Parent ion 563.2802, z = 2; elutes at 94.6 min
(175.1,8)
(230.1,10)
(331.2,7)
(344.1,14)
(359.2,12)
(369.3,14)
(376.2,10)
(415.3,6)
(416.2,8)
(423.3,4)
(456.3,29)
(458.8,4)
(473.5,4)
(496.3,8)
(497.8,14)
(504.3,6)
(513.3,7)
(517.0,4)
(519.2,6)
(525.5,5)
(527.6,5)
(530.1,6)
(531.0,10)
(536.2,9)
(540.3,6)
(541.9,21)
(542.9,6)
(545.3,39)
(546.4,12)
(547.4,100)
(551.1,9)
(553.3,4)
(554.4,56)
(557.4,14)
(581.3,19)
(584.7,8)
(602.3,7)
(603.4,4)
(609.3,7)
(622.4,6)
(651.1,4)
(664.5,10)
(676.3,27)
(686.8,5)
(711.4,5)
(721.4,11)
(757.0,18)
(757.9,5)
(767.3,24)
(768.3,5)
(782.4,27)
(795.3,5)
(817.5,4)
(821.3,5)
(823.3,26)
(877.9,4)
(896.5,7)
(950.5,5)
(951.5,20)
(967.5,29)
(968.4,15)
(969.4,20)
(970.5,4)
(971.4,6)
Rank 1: [TMT6plex]-EGEMFQR
Certainty: very strong, 98%
Chemical formula: C45[13C]4H77N12[15N]O15S
Explained intensity: 32%
Backbone bonds with an ion: 6 of 6
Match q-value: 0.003
Protein: Kynurenine/alpha-aminoadipate aminotransferase, mitochondrial (Aadat, Q64602)
Neutral mass: 1124.546 Da
Cleavage: one end was not made by the enzyme
Identified fragments:
(175.1,8) [y(1)]
(230.1,10) [unassigned]
(331.2,7) [a(1)]
(344.1,14) [unassigned]
(359.2,12) [b(1)]
(369.3,14) [unassigned]
(376.2,10) [unassigned]
(415.3,6) [unassigned]
(416.2,8) [b(2)]
(423.3,4) [unassigned]
(456.3,29) [unassigned]
(458.8,4) [unassigned]
(473.5,4) [unassigned]
(496.3,8) [unassigned]
(497.8,14) [unassigned]
(504.3,6) [unassigned]
(513.3,7) [unassigned]
(517.0,4) [unassigned]
(519.2,6) [unassigned]
(525.5,5) [unassigned]
(527.6,5) [unassigned]
(530.1,6) [unassigned]
(531.0,10) [unassigned]
(536.2,9) [unassigned]
(540.3,6) [unassigned]
(541.9,21) [unassigned]
(542.9,6) [unassigned]
(545.3,39) [b(3)]
(546.4,12) [b(3) iso1]
(547.4,100) [unassigned]
(551.1,9) [unassigned]
(553.3,4) [unassigned]
(554.4,56) [p-18(2+)]
(557.4,14) [unassigned]
(581.3,19) [y(4)]
(584.7,8) [unassigned]
(602.3,7) [unassigned]
(603.4,4) [unassigned]
(609.3,7) [unassigned]
(622.4,6) [unassigned]
(651.1,4) [unassigned]
(664.5,10) [unassigned]
(676.3,27) [b(4)]
(686.8,5) [unassigned]
(711.4,5) [unassigned]
(721.4,11) [unassigned]
(757.0,18) [unassigned]
(757.9,5) [unassigned]
(767.3,24) [y(6)]
(768.3,5) [y(6) iso1]
(782.4,27) [unassigned]
(795.3,5) [unassigned]
(817.5,4) [unassigned]
(821.3,5) [unassigned]
(823.3,26) [b(5)]
(877.9,4) [unassigned]
(896.5,7) [unassigned]
(950.5,5) [unassigned]
(951.5,20) [b(6)]
(967.5,29) [unassigned]
(968.4,15) [unassigned]
(969.4,20) [unassigned]
(970.5,4) [unassigned]
(971.4,6) [unassigned]

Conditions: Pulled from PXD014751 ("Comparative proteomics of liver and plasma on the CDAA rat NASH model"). In terms of species, the sample is from Rattus norvegicus. Conditions of this sample: strain: Han Wistar (RjHan:WI); time: 12 weeks on diet; diet: CDAA and CSAA animals mixed in one TMT plex. enzyme=trypsin. The peptide ions were fragmented by CID; the mass spectrometer was Orbitrap Fusion Lumos. The fragment scans are low resolution (about ±0.5 m/z).